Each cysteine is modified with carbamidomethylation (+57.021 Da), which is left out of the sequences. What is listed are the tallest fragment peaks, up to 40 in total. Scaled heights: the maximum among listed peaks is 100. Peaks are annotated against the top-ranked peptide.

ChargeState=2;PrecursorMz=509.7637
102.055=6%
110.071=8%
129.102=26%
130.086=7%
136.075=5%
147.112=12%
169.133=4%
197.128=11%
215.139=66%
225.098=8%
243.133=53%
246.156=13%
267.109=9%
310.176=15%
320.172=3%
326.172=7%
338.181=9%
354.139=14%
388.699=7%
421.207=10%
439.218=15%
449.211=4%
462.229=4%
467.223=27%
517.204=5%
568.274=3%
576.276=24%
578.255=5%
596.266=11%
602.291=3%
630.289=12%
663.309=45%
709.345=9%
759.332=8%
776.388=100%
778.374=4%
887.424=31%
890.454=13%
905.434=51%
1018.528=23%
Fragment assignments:
| m/z | ion |
|---|---|
| 147.112 | y1 +K |
| 310.176 | y2 +Y |
| 439.218 | y3 +E |
| 576.276 | y4 +H |
| 663.309 | y5 +S |
| 776.388 | y6 +L |
| 388.699 | y6^2+ |
| 905.434 | y7 +E |
| 243.133 | b2 +LE |
| 709.345 | b6 |
| 129.102 | y1-H2O |
| 130.086 | y1-NH3 |
| 421.207 | y3-H2O |
| 887.424 | y7-H2O |
| 215.139 | a2 |
| 225.098 | internal-SH |
| 267.109 | internal-HE |
| 320.172 | internal-LSH-H2O |
| 338.181 | internal-LSH |
| 354.139 | internal-SHE |
| 467.223 | internal-ELSH |
| 517.204 | internal-SHEY |
| 102.055 | immonium E |
| 110.071 | immonium H |
| 136.075 | immonium Y |
Best candidate: LELSHEYK, near certain
Modified residues: none
Matched intensity: 82%
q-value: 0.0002
Measured neutral mass: 1017.513 Da

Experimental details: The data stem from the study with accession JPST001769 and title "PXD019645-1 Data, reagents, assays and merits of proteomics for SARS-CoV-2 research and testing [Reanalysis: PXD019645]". Protease for the digest: trypsin. Note that the instrument was Orbitrap Fusion Lumos.